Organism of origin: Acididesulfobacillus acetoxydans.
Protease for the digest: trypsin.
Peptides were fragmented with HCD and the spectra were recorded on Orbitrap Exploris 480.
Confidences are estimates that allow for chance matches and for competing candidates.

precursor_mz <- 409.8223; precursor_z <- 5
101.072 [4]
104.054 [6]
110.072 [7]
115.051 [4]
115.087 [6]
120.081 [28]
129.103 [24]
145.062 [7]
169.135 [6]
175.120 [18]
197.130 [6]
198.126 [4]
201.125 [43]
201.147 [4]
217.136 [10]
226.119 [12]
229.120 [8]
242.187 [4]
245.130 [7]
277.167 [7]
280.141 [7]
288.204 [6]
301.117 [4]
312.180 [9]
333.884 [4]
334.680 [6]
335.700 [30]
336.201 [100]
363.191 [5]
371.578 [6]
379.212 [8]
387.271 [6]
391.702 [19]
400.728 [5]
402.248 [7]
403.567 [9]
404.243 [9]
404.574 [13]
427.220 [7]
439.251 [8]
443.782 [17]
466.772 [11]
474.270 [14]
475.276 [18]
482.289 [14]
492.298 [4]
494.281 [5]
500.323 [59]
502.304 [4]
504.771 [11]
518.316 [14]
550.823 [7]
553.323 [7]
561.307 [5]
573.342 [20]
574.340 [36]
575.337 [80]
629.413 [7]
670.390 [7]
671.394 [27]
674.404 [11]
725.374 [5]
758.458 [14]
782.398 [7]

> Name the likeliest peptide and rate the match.
- AAHVLKQEMLAAGGDAAVHR	high

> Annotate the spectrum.
175.120 [y1], 312.180 [y2], 482.289 [y4], 553.323 [y5], 277.167 [y5++], 334.680 [y6++], 725.374 [y7], 363.191 [y7++], 782.398 [y8], 391.702 [y8++], 427.220 [y9++], 280.141 [b3], 379.212 [b4], 492.298 [b5], 439.251 [b8++], 504.771 [b9++], 115.087 [a2], 101.072 [imm(Q)], 104.054 [imm(M)], 110.072 [imm(H)]

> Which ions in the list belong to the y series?
y1, y2, y4, y5, y6, y7, y8 and y9.

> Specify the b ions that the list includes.
b3, b4, b5, b8 and b9.

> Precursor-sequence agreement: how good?
Theory gives m/z 409.8200; the error is then +5.6 ppm.

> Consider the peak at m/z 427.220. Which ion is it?
Identity of m/z 427.220: y9++ - the last 9 residues (AGGDAAVHR), charge 2+.